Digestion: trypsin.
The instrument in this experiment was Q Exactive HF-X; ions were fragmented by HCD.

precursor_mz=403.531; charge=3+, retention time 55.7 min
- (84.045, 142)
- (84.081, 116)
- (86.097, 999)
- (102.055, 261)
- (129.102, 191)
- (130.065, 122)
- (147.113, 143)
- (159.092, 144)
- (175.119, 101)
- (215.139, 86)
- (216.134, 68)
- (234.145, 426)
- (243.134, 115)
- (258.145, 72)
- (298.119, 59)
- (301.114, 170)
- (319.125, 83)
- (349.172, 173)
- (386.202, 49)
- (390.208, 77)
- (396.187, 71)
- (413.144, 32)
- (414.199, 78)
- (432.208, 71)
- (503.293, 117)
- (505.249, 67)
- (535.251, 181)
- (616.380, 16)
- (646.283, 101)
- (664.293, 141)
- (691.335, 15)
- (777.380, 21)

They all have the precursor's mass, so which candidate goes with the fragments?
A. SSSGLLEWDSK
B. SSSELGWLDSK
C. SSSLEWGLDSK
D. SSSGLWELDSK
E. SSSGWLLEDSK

Candidate A, SSSGLLEWDSK. Counting the matched b and y ions gives 8 for A, 3 for B, 3 for C, 6 for D and 4 for E.

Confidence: high, 99%
Fragment matches: 84.045 E-H2O immonium, 84.081 K-NH3 immonium, 86.097 L/I immonium, 102.055 E immonium, 129.102 y1-H2O, 147.113 y1, 159.092 W immonium, 215.139 internal LE-CO, 216.134 y2-H2O, 234.145 y2, 243.134 internal LE, 258.145 internal SGL, 301.114 b4-H2O, 319.125 b4, 349.172 y3, 414.199 b5-H2O, 432.208 b5, 535.251 y4, 646.283 y5-H2O, 664.293 y5, 777.380 y6